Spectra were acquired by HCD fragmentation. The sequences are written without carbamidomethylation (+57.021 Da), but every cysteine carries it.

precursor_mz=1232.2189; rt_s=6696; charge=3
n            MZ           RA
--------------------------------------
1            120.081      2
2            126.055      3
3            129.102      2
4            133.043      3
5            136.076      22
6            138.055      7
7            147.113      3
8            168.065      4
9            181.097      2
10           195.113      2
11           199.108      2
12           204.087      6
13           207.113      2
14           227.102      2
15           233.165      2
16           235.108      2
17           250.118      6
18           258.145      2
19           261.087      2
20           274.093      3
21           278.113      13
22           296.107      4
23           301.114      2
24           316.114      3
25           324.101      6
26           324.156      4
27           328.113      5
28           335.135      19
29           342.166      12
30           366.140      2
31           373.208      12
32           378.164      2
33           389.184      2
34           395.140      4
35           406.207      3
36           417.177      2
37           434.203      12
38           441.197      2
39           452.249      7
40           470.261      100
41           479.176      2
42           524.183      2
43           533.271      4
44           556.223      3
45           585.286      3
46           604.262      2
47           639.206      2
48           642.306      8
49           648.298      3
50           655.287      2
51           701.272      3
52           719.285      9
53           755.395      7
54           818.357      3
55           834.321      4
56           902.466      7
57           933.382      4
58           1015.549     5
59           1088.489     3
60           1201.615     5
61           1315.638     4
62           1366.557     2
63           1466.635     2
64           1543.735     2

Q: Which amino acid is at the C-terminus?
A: That is lysine (K).

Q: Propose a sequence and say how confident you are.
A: NYGVVDPDDLYDVYCYAEDLNGELFLGDPPEK
Match confidence: 0.99

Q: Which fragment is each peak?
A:
120.081	immonium F
129.102	y1-H2O
133.043	immonium C(cam)
136.076	immonium Y
147.113	y1
195.113	PP internal
199.108	PE-CO internal
207.113	YA-CO internal
227.102	PE internal
235.108	YA internal
250.118	a2
258.145	y2-H2O
261.087	b2-NH3
278.113	b2
296.107	YC-CO internal
301.114	NGE internal
316.114	AED internal
324.101	YC internal
324.156	PPE internal
328.113	DPD internal
335.135	b3
373.208	y3
378.164	YDV internal
395.140	CYA internal
406.207	a4
417.177	b4-NH3
434.203	b4
441.197	PDDL internal
452.249	y4-H2O
470.261	y4
479.176	YAED internal
524.183	CYAE internal
533.271	b5
585.286	y5
604.262	PDDLY internal
642.306	y6
648.298	b6
719.285	PDDLYD internal
755.395	y7
902.466	y8
1015.549	y9
1088.489	b10
1201.615	y11
1315.638	y12
1466.635	y25-H2O^2+

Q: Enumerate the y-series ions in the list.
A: y1, y3, y4, y5, y6, y7, y8, y9, y11 and y12.

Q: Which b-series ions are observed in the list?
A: b2, b3, b4, b5, b6 and b10.

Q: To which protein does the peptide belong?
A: Brevican core protein (BCAN, Q96GW7), residues 236 to 267.